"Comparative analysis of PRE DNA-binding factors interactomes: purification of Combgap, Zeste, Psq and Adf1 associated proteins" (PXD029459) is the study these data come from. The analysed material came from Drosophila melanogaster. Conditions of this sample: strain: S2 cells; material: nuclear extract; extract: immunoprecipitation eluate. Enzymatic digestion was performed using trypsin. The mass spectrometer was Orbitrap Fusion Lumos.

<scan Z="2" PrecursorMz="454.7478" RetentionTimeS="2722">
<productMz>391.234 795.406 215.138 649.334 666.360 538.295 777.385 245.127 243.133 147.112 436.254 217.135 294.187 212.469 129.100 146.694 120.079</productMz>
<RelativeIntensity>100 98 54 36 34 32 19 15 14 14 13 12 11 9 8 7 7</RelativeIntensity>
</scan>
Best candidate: LEQFPFK
Probability: 0.99
PTMs: none | Calculated monoisotopic mass: 907.4804 Da | Source protein: Houki (Hou, Q9VWS1) | Location: 19-25 | Order not shown by the fragments: none
Fragment ions: imm. F = 120.079, y1 = 147.112, a2 = 215.138, internal FP-CO = 217.135, b2 = 243.133, internal FP = 245.127, y2 = 294.187, y3 = 391.234, y4 = 538.295, y5-NH3 = 649.334, y5 = 666.360, y6-H2O = 777.385, y6 = 795.406